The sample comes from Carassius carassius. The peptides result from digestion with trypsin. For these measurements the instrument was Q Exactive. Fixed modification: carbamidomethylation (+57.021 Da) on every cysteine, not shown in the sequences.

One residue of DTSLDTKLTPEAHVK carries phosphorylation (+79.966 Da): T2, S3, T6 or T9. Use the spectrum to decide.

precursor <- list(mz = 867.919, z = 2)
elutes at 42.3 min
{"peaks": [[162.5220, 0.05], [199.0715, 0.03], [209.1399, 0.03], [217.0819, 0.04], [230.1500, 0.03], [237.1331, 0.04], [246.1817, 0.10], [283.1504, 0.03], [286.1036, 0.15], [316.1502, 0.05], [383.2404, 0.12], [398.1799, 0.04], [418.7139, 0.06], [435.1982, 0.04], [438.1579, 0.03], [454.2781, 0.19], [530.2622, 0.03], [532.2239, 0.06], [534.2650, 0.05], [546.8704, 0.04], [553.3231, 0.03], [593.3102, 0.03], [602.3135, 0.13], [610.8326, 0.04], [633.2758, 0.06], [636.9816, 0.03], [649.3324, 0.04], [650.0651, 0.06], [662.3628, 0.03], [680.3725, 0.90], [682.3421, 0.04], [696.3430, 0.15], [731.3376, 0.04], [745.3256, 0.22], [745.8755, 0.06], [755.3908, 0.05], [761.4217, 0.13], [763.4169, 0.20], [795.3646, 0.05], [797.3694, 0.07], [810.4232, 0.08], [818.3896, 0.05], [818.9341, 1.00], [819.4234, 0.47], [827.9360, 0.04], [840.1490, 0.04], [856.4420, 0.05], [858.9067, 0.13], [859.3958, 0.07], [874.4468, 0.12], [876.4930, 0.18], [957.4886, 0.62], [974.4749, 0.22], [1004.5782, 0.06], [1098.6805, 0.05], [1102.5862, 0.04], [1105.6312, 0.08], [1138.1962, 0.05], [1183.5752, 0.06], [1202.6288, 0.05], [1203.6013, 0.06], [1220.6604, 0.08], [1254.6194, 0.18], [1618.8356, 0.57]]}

The modification must be on T9, not on T6, to fit b6 at 633.2758, b8 at 874.4468 and y8 at 974.4749. Judged by y10(2+) at 602.3135, b8 at 874.4468 and y8 at 974.4749, the fit is to T9 and not to S3. Ion(s) y10(2+) at 602.3135, b8 at 874.4468 and y8 at 974.4749: match for T9, no match for T2. The modification resides on T9; written in full, DTSLDTKLT(ph)PEAHVK.

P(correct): 99%
Assigned peaks:
199.0715 → b2-H2O
209.1399 → internal-HV-CO
217.0819 → b2
230.1500 → internal-TK
237.1331 → internal-HV
246.1817 → y2
286.1036 → b3-H2O
316.1502 → internal-SLD
383.2404 → y3
435.1982 → internal-PEAH
454.2781 → y4
532.2239 → b5
534.2650 → internal-PEAHV
553.3231 → y10-H3PO4(2+)
593.3102 → y10-H2O(2+)
602.3135 → y10(2+)
610.8326 → y11-H3PO4(2+)
633.2758 → b6
662.3628 → y6-H2O
680.3725 → y6
696.3430 → b13-H3PO4(2+)
745.3256 → b13(2+)
745.8755 → b14-H3PO4(2+)
761.4217 → y14-H3PO4(2+)
763.4169 → y7-H3PO4
818.9341 → precursor-H3PO4(2+)
856.4420 → b8-H2O
858.9067 → precursor-H2O(2+)
859.3958 → precursor-NH3(2+)
874.4468 → b8
876.4930 → y8-H3PO4
957.4886 → b9-H3PO4
974.4749 → y8
1004.5782 → y9-H3PO4
1102.5862 → y9
1105.6312 → y10-H3PO4
1183.5752 → b11-H3PO4
1203.6013 → y10
1220.6604 → y11-H3PO4
1254.6194 → b12-H3PO4